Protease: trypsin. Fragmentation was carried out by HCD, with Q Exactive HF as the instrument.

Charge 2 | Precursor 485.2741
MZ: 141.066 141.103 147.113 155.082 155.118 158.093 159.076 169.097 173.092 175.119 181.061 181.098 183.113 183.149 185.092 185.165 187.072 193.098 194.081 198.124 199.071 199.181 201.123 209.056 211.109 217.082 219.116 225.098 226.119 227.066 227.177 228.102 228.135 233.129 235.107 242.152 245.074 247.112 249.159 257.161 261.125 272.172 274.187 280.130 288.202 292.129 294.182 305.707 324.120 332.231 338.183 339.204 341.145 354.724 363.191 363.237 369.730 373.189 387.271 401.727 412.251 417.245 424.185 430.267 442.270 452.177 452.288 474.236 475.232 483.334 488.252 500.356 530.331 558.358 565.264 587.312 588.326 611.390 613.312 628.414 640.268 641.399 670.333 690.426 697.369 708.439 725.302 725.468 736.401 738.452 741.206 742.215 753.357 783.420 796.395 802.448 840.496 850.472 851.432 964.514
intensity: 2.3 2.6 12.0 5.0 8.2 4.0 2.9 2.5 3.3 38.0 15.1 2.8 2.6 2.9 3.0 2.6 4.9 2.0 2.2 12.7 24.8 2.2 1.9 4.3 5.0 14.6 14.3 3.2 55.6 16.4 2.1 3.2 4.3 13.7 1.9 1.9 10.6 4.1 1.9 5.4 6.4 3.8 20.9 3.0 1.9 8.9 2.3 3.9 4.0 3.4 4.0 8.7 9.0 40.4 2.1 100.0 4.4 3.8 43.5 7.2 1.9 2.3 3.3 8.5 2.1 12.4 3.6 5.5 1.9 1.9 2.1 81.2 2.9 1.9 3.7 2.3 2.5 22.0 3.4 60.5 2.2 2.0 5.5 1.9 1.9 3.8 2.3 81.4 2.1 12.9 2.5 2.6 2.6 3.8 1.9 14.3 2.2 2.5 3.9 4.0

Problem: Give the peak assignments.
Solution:
- 158.093: y1-NH3
- 175.119: y1
- 198.124: int PQ-CO
- 199.181: int LL-CO
- 217.082: a2
- 226.119: int PQ
- 227.066: b2-H2O
- 227.177: int LL
- 242.152: int QL
- 245.074: b2
- 257.161: y2-NH3
- 274.187: y2
- 324.120: b3-H2O
- 339.204: int PQL
- 341.145: int DPQ
- 354.724: y6-NH3++
- 363.237: y6++
- 387.271: y3
- 452.177: b4-H2O
- 452.288: int PQLL
- 483.334: y4-NH3
- 500.356: y4
- 565.264: b5-H2O
- 611.390: y5-NH3
- 628.414: y5
- 708.439: y6-NH3
- 725.468: y6
- 840.496: y7

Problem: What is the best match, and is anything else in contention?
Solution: EDPQLLVR [90%]

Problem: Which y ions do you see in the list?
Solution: y1, y2, y3, y4, y5, y6 and y7.